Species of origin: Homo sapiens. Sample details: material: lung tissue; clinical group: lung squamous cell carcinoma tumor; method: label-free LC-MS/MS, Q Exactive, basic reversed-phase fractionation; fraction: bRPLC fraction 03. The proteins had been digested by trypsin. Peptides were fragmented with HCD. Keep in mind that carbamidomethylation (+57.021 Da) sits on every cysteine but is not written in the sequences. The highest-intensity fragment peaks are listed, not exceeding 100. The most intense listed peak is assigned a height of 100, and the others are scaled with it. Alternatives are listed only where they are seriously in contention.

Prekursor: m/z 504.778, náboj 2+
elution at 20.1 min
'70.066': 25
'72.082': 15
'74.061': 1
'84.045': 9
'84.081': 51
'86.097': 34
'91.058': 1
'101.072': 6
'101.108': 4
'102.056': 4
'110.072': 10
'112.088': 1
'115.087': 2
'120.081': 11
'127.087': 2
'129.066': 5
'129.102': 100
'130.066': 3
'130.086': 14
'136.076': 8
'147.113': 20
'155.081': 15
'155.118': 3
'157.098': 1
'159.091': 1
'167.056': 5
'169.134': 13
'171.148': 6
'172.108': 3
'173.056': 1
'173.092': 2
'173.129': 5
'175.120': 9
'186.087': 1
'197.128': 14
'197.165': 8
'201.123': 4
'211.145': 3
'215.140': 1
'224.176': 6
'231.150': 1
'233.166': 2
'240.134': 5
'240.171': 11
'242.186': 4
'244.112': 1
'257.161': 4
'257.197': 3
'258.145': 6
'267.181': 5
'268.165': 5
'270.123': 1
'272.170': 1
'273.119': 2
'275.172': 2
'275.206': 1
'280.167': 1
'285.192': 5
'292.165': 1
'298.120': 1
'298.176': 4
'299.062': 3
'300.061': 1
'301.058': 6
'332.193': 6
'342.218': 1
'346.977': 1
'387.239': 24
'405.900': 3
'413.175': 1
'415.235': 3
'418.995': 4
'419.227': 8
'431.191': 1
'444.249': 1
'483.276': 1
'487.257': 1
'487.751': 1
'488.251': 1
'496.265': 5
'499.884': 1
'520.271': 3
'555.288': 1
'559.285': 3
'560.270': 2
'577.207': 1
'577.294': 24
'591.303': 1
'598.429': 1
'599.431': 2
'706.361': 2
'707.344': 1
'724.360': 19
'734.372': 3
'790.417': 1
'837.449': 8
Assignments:
74.061	imm(T)
84.045	imm(Q-NH3)
84.081	imm(K-NH3)
86.097	imm(L/I)
101.072	imm(Q)
101.108	imm(K)
120.081	imm(F)
129.102	y1-H2O
130.086	y1-NH3
147.113	y1
172.108	b1
257.161	y2-H2O
257.197	a2
258.145	y2-NH3
267.181	b2-H2O
268.165	b2-NH3
273.119	int. SGQ
275.172	y2
285.192	b2
332.193	y3
415.235	b3-NH3
419.227	y4
496.265	prec-NH3²⁺
520.271	y5
559.285	y6-H2O
560.270	y6-NH3
577.294	y6
706.361	y7-H2O
707.344	y7-NH3
724.360	y7
837.449	y8
First choice: (carb)-KLFGTSGQK
Confidence in the match: 99%
Modified residues: carbamylation on the N-terminus; Monoisotopic mass: 1007.5400 Da; Measured neutral mass: 1007.541 Da